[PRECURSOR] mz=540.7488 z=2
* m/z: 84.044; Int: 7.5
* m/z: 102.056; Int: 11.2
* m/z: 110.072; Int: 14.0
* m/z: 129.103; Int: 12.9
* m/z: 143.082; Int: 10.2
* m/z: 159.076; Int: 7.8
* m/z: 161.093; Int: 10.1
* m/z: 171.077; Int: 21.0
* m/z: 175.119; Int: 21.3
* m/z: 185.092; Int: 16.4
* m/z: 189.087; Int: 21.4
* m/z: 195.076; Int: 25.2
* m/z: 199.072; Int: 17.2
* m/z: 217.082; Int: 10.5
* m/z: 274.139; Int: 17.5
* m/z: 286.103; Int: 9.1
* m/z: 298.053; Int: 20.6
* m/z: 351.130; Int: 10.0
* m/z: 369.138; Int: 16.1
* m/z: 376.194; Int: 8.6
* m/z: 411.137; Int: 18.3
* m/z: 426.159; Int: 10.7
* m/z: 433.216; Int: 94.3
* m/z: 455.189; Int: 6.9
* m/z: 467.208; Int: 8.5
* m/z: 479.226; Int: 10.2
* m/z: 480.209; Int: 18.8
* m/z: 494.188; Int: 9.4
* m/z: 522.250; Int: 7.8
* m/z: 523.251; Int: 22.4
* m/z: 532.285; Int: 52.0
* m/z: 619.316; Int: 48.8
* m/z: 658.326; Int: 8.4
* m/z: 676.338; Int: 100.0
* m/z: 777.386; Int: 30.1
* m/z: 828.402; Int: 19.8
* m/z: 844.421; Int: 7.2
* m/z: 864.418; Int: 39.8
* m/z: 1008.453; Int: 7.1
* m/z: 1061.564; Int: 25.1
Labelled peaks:
* 175.119 = y1
* 376.194 = y3
* 433.216 = y4
* 532.285 = y5
* 619.316 = y6
* 676.338 = y7
* 777.386 = y8
* 864.418 = y9
* 217.082 = b2
* 658.326 = y7-18
* 199.072 = b2-18
* 286.103 = b3-18
* 102.056 = a1
* 189.087 = a2
* 159.076 = internal TG
* 84.044 = imm E-18
Leading candidate: ESSTGSVGSNR, confident
Chemical formula: C40H69N15O20
Calculated mass: 1079.4843 Da
Bond coverage: 8 of 10
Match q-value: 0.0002
Protein: Protein pelota homolog (PELO, Q9BRX2)
Protein's organism: Homo sapiens

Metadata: The sample comes from Homo sapiens. The sample: extract: MHC class I immunoprecipitated peptides. There was no protease digestion in this experiment. Measured on orbitrap.